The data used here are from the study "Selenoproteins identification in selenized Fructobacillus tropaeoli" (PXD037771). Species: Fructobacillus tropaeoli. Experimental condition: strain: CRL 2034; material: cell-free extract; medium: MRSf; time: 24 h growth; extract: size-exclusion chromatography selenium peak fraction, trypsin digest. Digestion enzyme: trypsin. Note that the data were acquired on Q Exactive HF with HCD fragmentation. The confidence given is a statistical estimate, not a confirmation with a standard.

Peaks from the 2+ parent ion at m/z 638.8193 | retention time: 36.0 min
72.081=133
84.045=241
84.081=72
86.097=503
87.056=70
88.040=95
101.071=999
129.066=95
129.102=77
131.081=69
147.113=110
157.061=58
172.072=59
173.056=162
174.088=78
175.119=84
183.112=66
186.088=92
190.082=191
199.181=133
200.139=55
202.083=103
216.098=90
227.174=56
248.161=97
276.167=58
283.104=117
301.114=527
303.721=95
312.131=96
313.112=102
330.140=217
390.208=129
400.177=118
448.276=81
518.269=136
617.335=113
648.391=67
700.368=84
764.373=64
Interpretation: DGQVLM[Oxidation]VQNTR (confidence 99%)
Modifications: oxidation on M6 | Elemental formula: C51H89N17O19S | Calculated monoisotopic mass: 1275.6241 Da | Matched intensity: 63% | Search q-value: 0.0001 | Taxon: Fructobacillus tropaeoli | Stretches of unproven order: D1-G2
Marked peaks: immonium Q 101.07, b3 301.11, immonium L/I 86.10, immonium Q-17 84.05, b2 173.06, y4 518.27, immonium V 72.08, y3 390.21, b4 400.18, b3-18 283.10, y5 617.34, a1 88.04, y1 175.12, y6-64 700.37, immonium N 87.06, y6 764.37, y2 276.17